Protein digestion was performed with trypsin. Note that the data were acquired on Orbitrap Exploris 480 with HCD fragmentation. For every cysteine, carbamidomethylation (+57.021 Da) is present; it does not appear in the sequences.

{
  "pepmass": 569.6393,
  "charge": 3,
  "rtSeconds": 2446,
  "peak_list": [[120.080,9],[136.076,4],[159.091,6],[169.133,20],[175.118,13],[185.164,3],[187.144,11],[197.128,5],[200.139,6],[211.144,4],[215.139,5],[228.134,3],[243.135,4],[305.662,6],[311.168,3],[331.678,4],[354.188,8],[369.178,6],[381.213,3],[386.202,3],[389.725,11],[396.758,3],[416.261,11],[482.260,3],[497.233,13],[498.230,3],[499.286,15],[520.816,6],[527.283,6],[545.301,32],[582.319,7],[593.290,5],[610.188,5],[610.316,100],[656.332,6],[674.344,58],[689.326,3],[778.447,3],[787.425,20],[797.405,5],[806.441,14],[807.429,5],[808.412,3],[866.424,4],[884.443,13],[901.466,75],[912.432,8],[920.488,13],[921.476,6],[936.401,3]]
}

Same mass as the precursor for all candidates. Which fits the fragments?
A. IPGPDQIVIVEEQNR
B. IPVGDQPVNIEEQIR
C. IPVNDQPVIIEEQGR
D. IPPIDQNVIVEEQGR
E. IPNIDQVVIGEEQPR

B

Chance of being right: 0.99
Peaks accounted for: 175.118 = y1+, 416.261 = y3+, 545.301 = y4+, 674.344 = y5+, 787.425 = y6+, 901.466 = y7+, 797.405 = y14++, 211.144 = b2+, 482.260 = b5+, 610.316 = b6+, 806.441 = b8+, 920.488 = b9+, 527.283 = y4-H2O+, 656.332 = y5-H2O+, 884.443 = y7-NH3+, 593.290 = b6-NH3+, 582.319 = a6+, 778.447 = a8+, 169.133 = internal-PV-CO, 197.128 = internal-PV, 200.139 = internal-NI-CO, 215.139 = internal-IE-CO, 228.134 = internal-NI, 243.135 = internal-IE, 311.168 = internal-PVN, 369.178 = internal-PVGD, 497.233 = internal-PVGDQ